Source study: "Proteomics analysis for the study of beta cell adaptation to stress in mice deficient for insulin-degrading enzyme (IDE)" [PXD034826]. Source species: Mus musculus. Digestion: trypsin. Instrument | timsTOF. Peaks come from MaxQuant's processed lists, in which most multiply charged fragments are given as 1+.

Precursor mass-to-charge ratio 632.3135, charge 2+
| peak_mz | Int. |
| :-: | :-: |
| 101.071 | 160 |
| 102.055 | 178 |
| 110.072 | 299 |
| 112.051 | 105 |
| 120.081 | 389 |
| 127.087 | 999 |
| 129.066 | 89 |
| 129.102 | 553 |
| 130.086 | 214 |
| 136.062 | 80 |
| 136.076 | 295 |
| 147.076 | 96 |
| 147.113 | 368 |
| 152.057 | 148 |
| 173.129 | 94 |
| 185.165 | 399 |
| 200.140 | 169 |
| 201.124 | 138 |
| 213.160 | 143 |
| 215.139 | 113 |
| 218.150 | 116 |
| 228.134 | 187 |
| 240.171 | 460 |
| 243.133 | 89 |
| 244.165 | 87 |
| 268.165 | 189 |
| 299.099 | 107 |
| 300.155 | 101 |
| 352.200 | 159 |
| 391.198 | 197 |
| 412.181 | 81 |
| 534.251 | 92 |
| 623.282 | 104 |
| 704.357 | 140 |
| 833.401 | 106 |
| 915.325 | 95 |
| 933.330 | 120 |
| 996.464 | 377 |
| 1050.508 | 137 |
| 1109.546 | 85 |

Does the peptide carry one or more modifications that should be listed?
Yes. Mods: carbamidomethylation on the N-terminus.

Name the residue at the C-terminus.
Lysine, K.

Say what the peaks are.
147.113	y1
534.251	y6
704.357	y8
833.401	y9
996.464	y10
1109.546	y11
268.165	b2
129.102	y1-H2O
130.086	y1-NH3
127.087	a1
240.171	a2
228.134	internal-GLG
300.155	internal-EGL
102.055	imm. E
136.076	imm. Y

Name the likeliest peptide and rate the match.
1. [Carbamidomethyl]-PLYEGLGSGGEK (0.85)